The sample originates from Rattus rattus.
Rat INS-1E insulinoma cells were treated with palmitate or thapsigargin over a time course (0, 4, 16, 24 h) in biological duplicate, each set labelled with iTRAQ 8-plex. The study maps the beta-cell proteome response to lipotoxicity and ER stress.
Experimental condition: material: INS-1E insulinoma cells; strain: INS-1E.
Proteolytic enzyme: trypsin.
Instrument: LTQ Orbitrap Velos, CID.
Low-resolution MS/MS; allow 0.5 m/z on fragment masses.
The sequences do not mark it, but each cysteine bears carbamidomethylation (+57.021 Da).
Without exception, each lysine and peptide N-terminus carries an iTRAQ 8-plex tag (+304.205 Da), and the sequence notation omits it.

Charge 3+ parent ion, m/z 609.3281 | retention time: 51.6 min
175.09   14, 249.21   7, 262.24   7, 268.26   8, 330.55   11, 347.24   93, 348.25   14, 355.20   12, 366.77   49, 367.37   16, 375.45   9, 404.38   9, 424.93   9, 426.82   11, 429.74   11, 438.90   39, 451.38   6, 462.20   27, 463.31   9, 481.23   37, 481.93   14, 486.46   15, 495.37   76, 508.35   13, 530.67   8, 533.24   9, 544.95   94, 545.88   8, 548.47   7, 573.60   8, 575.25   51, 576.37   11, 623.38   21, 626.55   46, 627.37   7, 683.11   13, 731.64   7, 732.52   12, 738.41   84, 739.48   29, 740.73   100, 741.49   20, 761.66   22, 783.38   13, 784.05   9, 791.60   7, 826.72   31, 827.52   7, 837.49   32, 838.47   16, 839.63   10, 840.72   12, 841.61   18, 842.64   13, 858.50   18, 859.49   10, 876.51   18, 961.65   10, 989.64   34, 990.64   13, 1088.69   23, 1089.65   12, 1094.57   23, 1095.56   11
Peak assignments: y1 at 175.09; y3 at 347.24; y4 at 462.20; y5 at 575.25; y6 at 738.41; y7 at 837.49; y10 at 1094.57; b1 at 404.38; b4 at 732.52; b4++ at 366.77; b6 at 876.51; b6++ at 438.90; b7 at 989.64; b7++ at 495.37; b8 at 1088.69; b8++ at 544.95; b9++ at 626.55; b10++ at 683.11; b11++ at 740.73; b13++ at 826.72; b6-H2O at 858.50; b7-H2O++ at 486.46; b11-H2O++ at 731.64; y4 isotope at 463.31; y5 isotope at 576.37; y6 isotope at 739.48; y7 isotope at 838.47; b7 isotope at 990.64; b8 isotope at 1089.65; y10 isotope at 1095.56
Likeliest peptide: VRGDGSIVYLDGDR - very high, 99%
Mods: only the fixed ones | Precursor error: -0.7 ppm | Backbone bonds with an ion: 9 of 13 | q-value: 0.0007 | Precursor neutral mass: 1824.962 Da | Residues whose order the peaks leave open: R2-D4, G5-S6, G12-D13